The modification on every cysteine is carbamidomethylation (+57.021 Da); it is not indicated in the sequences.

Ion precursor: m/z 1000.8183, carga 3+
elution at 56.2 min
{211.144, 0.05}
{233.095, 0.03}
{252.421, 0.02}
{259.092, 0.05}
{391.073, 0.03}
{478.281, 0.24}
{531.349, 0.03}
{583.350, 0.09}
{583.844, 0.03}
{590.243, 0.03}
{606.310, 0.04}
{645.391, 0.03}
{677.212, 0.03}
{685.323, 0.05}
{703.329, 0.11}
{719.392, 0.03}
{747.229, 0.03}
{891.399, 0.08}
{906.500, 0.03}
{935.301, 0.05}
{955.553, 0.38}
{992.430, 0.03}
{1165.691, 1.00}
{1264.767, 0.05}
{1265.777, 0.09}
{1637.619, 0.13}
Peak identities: int PL at 211.144; b2 at 233.095; int EE at 259.092; y9 2+ at 478.281; y5 at 531.349; y11 2+ at 583.350; b5 at 590.243; y6 at 645.391; b6-H2O at 685.323; b6 at 703.329; b8 at 891.399; y9 at 955.553; y11 at 1165.691; y12 at 1264.767; b14 at 1637.619
Hits: {"TMLEDLGMDEDEEEVVPLPNVNSAILK": "fairly confident, 90%"}
Formula: C128H210N30O48S2
Calculated mass: 2999.4355 Da
Intensity explained: 85%
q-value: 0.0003
Measured neutral mass: 2999.433 Da
Order not fixed by the main ion series: T1-M2, L3-D5, G7-M8, D9-E14, P17-L18, P19-V21, S23-K27

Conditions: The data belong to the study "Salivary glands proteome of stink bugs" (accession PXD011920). Experimental condition: material: salivary glands (mature females); extract: soluble protein, trypsin digest. Cleaved with trypsin. Tandem mass spectra were obtained on Q Exactive Plus.